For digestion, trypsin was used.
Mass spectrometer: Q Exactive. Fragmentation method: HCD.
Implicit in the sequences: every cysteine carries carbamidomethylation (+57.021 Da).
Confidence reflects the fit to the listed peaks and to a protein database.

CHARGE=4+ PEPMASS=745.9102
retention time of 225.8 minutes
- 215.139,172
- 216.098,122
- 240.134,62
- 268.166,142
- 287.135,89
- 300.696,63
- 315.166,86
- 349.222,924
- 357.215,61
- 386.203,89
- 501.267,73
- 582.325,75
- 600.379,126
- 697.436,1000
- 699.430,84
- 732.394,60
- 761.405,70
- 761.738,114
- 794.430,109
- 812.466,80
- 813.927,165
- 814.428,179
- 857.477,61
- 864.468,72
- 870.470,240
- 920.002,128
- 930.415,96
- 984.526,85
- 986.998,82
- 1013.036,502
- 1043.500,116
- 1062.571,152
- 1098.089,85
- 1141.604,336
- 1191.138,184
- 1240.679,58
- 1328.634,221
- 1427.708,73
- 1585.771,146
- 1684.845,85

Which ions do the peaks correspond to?
| m/z | ion |
|---|---|
| 600.379 | y5 |
| 300.696 | y5^2+ |
| 697.436 | y6 |
| 349.222 | y6^2+ |
| 812.466 | y7 |
| 813.927 | y14^2+ |
| 870.470 | y15^2+ |
| 920.002 | y16^2+ |
| 984.526 | y17^2+ |
| 1013.036 | y18^2+ |
| 1062.571 | y19^2+ |
| 1098.089 | y20^2+ |
| 732.394 | y20^3+ |
| 1141.604 | y21^2+ |
| 761.405 | y21^3+ |
| 1191.138 | y22^2+ |
| 794.430 | y22^3+ |
| 1240.679 | y23^2+ |
| 215.139 | b2 |
| 501.267 | b5 |
| 857.477 | b9 |
| 268.166 | b3-H2O |
| 582.325 | b6-H2O |
| 216.098 | int SQ |
| 287.135 | int ASQ |
| 315.166 | int SQV |
| 357.215 | int VVSA |
| 386.203 | int ASQV |
| 761.738 | y21^3+ isotope |
| 814.428 | y14^2+ isotope |

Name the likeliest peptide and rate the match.
LTASQVVSAVGEVLAERDTEIDPPLSKR
Confidence in the match: highly likely